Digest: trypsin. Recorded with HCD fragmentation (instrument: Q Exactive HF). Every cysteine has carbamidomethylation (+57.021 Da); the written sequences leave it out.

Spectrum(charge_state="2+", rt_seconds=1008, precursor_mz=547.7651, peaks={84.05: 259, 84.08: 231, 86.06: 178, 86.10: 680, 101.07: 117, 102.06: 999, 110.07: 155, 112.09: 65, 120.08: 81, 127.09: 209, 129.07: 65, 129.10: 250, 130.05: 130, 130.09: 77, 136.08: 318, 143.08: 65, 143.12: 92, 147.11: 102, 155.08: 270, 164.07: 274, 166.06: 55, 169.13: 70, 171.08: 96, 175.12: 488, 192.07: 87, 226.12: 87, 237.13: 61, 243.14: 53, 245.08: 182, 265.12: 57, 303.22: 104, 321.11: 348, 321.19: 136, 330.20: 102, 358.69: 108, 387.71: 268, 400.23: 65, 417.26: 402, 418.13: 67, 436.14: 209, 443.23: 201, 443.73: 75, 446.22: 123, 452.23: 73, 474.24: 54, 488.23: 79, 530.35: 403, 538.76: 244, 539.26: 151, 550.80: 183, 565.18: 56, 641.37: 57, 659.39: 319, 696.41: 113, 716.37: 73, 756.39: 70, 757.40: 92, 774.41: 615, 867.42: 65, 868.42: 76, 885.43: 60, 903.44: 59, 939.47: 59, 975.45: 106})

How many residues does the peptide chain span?
The peptide has 8 residues.

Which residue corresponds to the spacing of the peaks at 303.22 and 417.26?
The gap amounts to 114.04; the matching residue is asparagine (N) at residue mass 114.04.

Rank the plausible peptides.
(+27.99)-YEDEINKR
Assignment confidence: very likely, 85%

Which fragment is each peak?
102.06 -> imm E; 86.10 -> imm L/I; 774.41 -> y6+; 175.12 -> y1+; 530.35 -> y4+; 417.26 -> y3+; 321.11 -> b2+; 659.39 -> y5+; 136.08 -> imm Y; 164.07 -> a1+; 387.71 -> y6++; 84.05 -> imm E-H2O; 538.76 -> parent-H2O++; 84.08 -> imm K-NH3; 436.14 -> b3+; 443.23 -> y7-H2O++; 245.08 -> internal ED; 539.26 -> parent-NH3++; 321.19 -> y5-H2O++; 303.22 -> y2+; 330.20 -> y5++; 757.40 -> y6-NH3+; 192.07 -> b1+; 443.73 -> y7-NH3++; 452.23 -> y7++; 756.39 -> y6-H2O+; 418.13 -> b3-H2O+; 112.09 -> imm R-NH3; 400.23 -> y3-NH3+; 903.44 -> y7+; 641.37 -> y5-H2O+; 565.18 -> b4+

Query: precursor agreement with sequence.
Since the calculated m/z is 547.7593, the error works out to +10.6 ppm.

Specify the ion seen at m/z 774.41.
m/z 774.41 is identified as y6+, representing the last 6 residues (DEINKR), charge 1+.